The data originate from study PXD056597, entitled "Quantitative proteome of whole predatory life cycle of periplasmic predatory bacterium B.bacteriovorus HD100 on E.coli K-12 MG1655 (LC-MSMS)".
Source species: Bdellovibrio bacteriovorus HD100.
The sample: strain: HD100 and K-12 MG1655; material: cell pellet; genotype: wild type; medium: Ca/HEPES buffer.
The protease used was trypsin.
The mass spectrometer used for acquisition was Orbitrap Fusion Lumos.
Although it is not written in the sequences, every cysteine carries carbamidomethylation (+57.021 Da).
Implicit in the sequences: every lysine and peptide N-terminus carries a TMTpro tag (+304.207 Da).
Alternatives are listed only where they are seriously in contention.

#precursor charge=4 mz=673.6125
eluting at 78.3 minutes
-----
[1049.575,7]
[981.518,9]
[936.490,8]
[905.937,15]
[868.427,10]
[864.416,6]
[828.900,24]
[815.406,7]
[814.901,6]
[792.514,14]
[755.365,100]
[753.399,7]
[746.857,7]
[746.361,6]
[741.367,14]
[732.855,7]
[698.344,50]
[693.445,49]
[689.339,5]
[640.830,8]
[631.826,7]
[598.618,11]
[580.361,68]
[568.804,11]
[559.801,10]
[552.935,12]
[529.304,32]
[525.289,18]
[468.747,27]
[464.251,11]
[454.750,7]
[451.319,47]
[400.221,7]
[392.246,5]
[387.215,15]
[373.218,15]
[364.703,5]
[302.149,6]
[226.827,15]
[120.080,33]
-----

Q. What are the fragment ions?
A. 120.080 [imm(F)], 387.215 [b4^2], 392.246 [b1], 451.319 [y1], 468.747 [b5^2], 525.289 [b6^2], 529.304 [b2], 559.801 [b7-18^2], 568.804 [b7^2], 580.361 [y2], 631.826 [b9-18^2], 640.830 [b9^2], 689.339 [b10-18^2], 693.445 [y3], 698.344 [b10^2], 746.361 [b11-18^2], 746.857 [b11-17^2], 755.365 [b11^2], 792.514 [y4], 828.900 [b12^2], 864.416 [b13^2], 905.937 [b14-18^2], 936.490 [b5], 1049.575 [b6]

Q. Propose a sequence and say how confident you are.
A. SHPFYISGSDNFATAVIEK (99%)

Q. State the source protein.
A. Asparaginase (Bd2485, Q6MKB9), residues 259 to 277.

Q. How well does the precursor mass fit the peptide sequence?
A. The error is +0.3 ppm relative to the theoretical m/z of 673.6123.

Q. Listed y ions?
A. y1, y2, y3 and y4.